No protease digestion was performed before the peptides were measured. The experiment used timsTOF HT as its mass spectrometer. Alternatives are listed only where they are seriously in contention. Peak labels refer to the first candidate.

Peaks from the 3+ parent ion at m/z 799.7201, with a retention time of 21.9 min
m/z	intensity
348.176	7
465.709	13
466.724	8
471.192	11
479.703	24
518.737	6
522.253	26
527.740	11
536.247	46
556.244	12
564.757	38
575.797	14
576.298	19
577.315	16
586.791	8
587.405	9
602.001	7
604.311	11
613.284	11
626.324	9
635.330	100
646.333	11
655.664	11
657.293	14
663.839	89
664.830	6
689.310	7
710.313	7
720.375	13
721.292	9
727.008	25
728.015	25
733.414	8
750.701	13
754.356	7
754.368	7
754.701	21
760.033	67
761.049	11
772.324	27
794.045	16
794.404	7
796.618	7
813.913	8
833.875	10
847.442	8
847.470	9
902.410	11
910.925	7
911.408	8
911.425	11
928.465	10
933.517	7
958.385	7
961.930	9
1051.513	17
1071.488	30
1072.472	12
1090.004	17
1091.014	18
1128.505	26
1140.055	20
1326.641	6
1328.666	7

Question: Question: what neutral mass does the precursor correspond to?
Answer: 2396.138 Da, i.e. (m/z − 1.00728) × 3.

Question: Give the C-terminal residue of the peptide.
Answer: T (threonine).

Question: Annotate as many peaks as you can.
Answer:
y3 +EVT	348.176
y5 +TK	577.315
y7 +GV	733.414
y8 +N	847.442
y11++ +PNN	586.791
y12++ +P	635.330
y13 +G	1326.641
y13++	663.839
y14++ +I	720.375
b6	657.293
b7 +D	772.324
b8 +W	958.385
b8++	479.703
b9 +I	1071.488
b9++	536.247
b10 +G	1128.505
b10++	564.757
b11++ +P	613.284
b17++	910.925
b20++ +TKE	1090.004
y12-H2O++	626.324
b8-NH3++	471.192
b9-NH3++	527.740
b10-NH3++	556.244
b13-NH3++	710.313
b17-NH3++	902.410
parent-NH3+++	794.045
b17++ isotope	911.425

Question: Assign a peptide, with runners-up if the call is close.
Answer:
* NGKDQNDWIGPPNNNGVTKEVT (99%)

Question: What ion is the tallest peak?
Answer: m/z 635.330 is y12++: the last 12 residues (PPNNNGVTKEVT), charge 2+.

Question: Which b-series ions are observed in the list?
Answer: b6, b7, b8, b9, b10, b11, b17 and b20.

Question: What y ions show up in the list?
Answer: y3, y5, y7, y8, y11, y12, y13 and y14.